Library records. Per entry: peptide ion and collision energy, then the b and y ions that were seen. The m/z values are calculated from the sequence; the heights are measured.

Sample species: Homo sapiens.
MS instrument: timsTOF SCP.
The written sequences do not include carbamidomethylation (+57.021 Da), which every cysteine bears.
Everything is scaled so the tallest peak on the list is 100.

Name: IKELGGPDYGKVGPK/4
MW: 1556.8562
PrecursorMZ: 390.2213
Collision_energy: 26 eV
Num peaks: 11
242.186 48 b2
244.166 46 y2
301.187 100 y3
374.721 59 y7++
400.255 28 y4
480.761 58 y9++
528.350 21 y5
585.372 51 y6
748.435 36 y7
863.462 26 y8
960.515 15 y9

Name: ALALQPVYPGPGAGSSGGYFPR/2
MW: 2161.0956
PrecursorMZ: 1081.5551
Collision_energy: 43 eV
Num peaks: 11
256.166 100 b3
272.172 61 y2
369.250 66 b4
419.240 71 y3
497.308 75 b5
594.361 22 b6
693.429 63 b7
856.493 65 b8
870.410 24 y8
1209.565 41 y13
1306.617 12 y14

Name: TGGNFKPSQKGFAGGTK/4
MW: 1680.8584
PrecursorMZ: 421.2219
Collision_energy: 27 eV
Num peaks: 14
305.182 28 y3
362.203 41 y4
383.216 87 y8++
433.241 45 y5
447.246 100 y9++
477.209 71 b5
539.288 47 y11++
580.309 71 y6
603.336 81 y12++
625.320 54 b12++
637.330 11 y7
765.425 46 y8
893.484 61 y9
980.516 10 y10

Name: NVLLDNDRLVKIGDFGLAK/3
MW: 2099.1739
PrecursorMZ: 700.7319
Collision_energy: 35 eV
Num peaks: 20
214.119 75 b2
218.150 89 y2
327.203 43 b3
388.255 95 y4
440.287 98 b4
527.288 42 b9++
535.324 73 y5
555.314 100 b5
650.351 46 y6
658.906 85 y12++
697.412 31 b12++
707.372 54 y7
716.420 54 y13++
773.441 87 y14++
783.436 64 b14++
820.456 54 y8
830.954 79 y15++
887.497 51 y16++
944.039 67 y17++
948.551 61 y9

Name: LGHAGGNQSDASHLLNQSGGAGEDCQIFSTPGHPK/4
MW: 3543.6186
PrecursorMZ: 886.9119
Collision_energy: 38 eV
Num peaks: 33
244.166 42 y2
308.172 61 b3
379.209 14 b4
381.224 72 y3
435.727 58 y8++
436.230 100 b5
438.246 52 y4
469.210 48 b10++
492.269 74 y9++
493.252 29 b6
504.728 71 b11++
535.299 44 y5
607.295 37 b7
616.774 62 b13++
636.314 42 y11++
636.346 41 y6
673.316 67 b14++
723.378 44 y7
729.858 17 b15++
735.353 27 b8
786.859 14 y14++
786.879 42 b16++
870.447 61 y8
894.425 27 b18++
922.935 52 b19++
937.412 15 b10
983.531 42 y9
986.965 31 b21++
1015.475 31 b22++
1095.481 16 b12
1137.510 12 b24++
1232.540 14 b13
1281.555 55 b26++

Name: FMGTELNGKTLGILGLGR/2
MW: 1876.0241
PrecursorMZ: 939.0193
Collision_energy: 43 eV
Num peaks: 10
336.138 100 b3
402.246 69 y4
437.185 53 b4
515.330 93 y5
566.228 95 b5
628.414 78 y6
679.312 74 b6
899.567 78 y9
1027.662 27 y10
1198.727 27 y12

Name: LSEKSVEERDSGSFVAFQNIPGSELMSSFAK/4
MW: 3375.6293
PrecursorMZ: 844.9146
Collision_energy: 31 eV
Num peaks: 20
218.150 49 y2
365.218 29 y3
452.250 24 y4
545.293 27 b5
577.282 100 y11++
587.291 45 b10++
633.824 26 y12++
670.323 13 y6
702.834 23 b13++
754.874 27 y14++
776.368 45 b14++
825.902 72 b15++
861.421 39 b16++
934.955 26 b17++
998.984 31 b18++
999.482 6 y9
1056.006 33 b19++
1056.503 32 y10
1112.548 13 b20++
1153.556 68 y11

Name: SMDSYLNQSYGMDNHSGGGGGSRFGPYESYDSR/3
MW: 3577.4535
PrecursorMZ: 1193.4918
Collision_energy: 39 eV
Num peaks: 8
262.151 58 y2
377.178 74 y3
421.139 51 b4
627.273 52 y5
846.374 49 y16++
874.885 100 y17++
1073.453 21 y9
1195.496 89 y23++

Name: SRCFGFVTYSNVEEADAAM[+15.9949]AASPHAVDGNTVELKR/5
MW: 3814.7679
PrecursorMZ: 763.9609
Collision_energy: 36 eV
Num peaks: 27
244.140 86 b2
404.171 57 b3
478.226 22 b8++
545.341 67 y4
551.240 61 b4
559.758 53 b9++
601.330 83 y11++
608.261 52 b5
644.409 95 y5
660.296 75 b11++
669.860 91 y12++
709.830 50 b12++
718.386 66 y13++
755.329 56 b6
761.902 38 y14++
797.421 50 y15++
832.939 73 y16++
854.398 100 b7
859.500 43 y7
906.457 41 y17++
916.521 10 y8
941.976 42 y18++
955.445 23 b8
977.494 34 y19++
1031.548 35 y9
1118.509 21 b9
1135.047 21 y22++

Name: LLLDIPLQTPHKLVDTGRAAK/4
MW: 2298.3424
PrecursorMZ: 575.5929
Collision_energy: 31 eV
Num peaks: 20
227.175 45 b2
289.187 48 y3
302.182 45 y6++
340.259 74 b3
359.696 46 y7++
455.286 35 b4
502.310 8 y5
598.349 59 y11++
603.357 46 y6
646.875 47 y12++
697.399 37 y13++
718.384 100 y7
761.428 65 y14++
817.453 26 y8
817.970 56 y15++
866.497 73 y16++
930.537 38 y9
1007.614 45 b9
1058.632 9 y10
1195.691 35 y11

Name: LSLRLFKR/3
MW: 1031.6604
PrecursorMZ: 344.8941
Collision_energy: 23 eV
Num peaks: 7
303.214 26 y2
360.237 33 y5++
416.779 42 y6++
450.282 21 y3
460.295 100 y7++
470.309 4 b4
563.366 28 y4